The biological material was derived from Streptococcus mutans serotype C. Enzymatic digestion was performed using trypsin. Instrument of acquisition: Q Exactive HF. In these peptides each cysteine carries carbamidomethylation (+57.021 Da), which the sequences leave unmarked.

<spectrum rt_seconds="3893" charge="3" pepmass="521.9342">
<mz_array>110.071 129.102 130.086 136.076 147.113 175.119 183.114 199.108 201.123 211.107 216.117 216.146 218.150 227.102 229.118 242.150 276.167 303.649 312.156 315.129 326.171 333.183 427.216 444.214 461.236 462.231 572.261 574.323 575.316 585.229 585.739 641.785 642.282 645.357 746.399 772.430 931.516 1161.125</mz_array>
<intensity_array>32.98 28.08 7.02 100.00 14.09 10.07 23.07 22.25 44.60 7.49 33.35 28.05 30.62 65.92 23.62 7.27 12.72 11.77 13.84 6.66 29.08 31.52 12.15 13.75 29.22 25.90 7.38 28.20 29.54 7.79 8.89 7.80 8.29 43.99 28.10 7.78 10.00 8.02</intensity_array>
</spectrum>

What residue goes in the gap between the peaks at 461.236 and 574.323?
A residue mass of 113.084, that of leucine or isoleucine (L/I), matches the observed gap of 113.087.

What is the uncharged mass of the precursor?
The value is 1562.781 Da, the product of (m/z − 1.00728) and 3.

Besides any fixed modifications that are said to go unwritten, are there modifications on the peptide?
No modification to report.

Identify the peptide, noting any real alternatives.
EVTPEVYTAIQDAK [very strong]

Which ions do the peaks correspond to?
mz,ion
147.113,y1
218.150,y2
461.236,y4
574.323,y5
645.357,y6
746.399,y7
229.118,b2
427.216,b4
129.102,y1-H2O
130.086,y1-NH3
444.214,y4-NH3
211.107,b2-H2O
312.156,b3-H2O
201.123,a2
199.108,int(TP)
227.102,int(PE)
242.150,int(IQ)
315.129,int(QDA)
326.171,int(PEV)
136.076,imm(Y)

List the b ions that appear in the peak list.
b2 and b4.

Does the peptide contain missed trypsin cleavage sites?
No missed cleavages.

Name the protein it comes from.
Sugar-phosphatase (yidA, A0AAX1K5X3), residues 20 to 33.

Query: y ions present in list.
y1, y2, y4, y5, y6 and y7.